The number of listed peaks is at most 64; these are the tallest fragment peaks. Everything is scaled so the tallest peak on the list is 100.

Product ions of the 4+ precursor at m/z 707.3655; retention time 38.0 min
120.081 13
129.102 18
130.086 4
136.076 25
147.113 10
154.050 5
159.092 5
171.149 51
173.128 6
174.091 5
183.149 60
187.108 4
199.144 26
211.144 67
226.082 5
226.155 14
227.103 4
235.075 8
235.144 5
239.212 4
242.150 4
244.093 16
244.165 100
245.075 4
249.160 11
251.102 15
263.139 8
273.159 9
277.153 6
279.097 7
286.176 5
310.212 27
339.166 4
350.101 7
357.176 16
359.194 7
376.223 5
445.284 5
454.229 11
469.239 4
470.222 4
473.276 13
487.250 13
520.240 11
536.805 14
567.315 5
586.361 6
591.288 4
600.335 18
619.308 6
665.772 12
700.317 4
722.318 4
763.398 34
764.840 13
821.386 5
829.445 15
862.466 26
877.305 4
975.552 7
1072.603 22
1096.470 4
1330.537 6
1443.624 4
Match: VVSM(ox)DENFHPLNELIPLVYIQDPK
Confidence: 0.99
Molecular formula: C129H200N30O39S; Cleavages seen: 14 of 23; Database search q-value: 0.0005; Neutral mass: 2825.433 Da
Labelled peaks: 120.081 imm(F), 129.102 y1-H2O, 130.086 y1-NH3, 136.076 imm(Y), 147.113 y1, 171.149 a2, 183.149 internal PL-CO, 187.108 internal VS, 199.144 b2, 211.144 internal PL, 226.082 internal EN-H2O, 226.155 y2-H2O, 235.075 internal SM(ox), 235.144 internal VY-CO, 242.150 internal IQ, 244.093 internal EN, 244.165 y2, 245.075 internal DE, 249.160 internal YI-CO, 263.139 internal VY, 277.153 internal YI, 286.176 b3, 310.212 internal PLV, 339.166 internal LNE-H2O, 350.101 internal SM(ox)D, 357.176 internal LNE, 359.194 y3, 376.223 internal LVY, 454.229 internal PLNE, 469.239 y4-H2O, 470.222 y4-NH3, 473.276 internal PLVY, 487.250 y4, 520.240 internal YIQD, 536.805 y9++, 567.315 internal PLNEL, 586.361 internal PLVYI, 600.335 y5, 700.317 b12++, 763.398 y6, 764.840 b13++, 821.386 b14++, 862.466 y7, 975.552 y8, 1072.603 y9

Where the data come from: Sample species: Homo sapiens. Sample conditions: material: cord blood serum; clinical group: HLA-conferred type 1 diabetes risk; time: birth. Protease for the digest: trypsin. Precursors were fragmented using HCD; instrument: Q Exactive HF.